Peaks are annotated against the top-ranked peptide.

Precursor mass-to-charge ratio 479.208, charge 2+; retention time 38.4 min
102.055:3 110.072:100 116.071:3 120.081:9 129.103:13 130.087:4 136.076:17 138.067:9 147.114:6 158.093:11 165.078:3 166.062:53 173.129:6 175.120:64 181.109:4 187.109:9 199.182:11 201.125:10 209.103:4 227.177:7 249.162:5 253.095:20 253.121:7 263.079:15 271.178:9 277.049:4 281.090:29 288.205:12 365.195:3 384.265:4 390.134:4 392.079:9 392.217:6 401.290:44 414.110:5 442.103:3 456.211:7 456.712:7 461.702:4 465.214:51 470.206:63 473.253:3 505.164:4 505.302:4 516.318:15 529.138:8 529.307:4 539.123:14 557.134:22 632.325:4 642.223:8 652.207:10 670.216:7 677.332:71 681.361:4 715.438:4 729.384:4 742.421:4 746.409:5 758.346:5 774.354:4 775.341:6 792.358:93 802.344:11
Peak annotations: 110.072 -> Imm-H, 138.067 -> a1, 158.093 -> y1-NH3, 166.062 -> b1, 175.120 -> y1, 199.182 -> int(LL-CO), 227.177 -> int(LL), 253.095 -> a2, 263.079 -> b2-H2O, 271.178 -> y2-NH3, 277.049 -> int(DC[Carboxymethyl]), 281.090 -> b2, 288.205 -> y2, 384.265 -> y3-NH3, 390.134 -> int(C[Carboxymethyl]DL), 392.079 -> int(DC[Carboxymethyl]D), 401.290 -> y3, 414.110 -> a3, 442.103 -> b3, 470.206 -> precursor-H2O^2, 505.164 -> int(DC[Carboxymethyl]DL), 516.318 -> y4, 529.138 -> a4, 539.123 -> b4-H2O, 557.134 -> b4, 642.223 -> a5, 652.207 -> b5-H2O, 670.216 -> b5, 677.332 -> y5, 774.354 -> y6-H2O, 775.341 -> y6-NH3, 792.358 -> y6
Leading candidate: [Formyl]-HDC[Carboxymethyl]DLLR 0.90
Modifications: formylation on the N-terminus and carboxymethylation on C3
Calculated mass: 956.4022 Da
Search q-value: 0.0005
Precursor neutral mass: 956.401 Da

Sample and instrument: Organism of origin: Sus scrofa. Digestion of the proteins employed trypsin. Instrument: Orbitrap Fusion.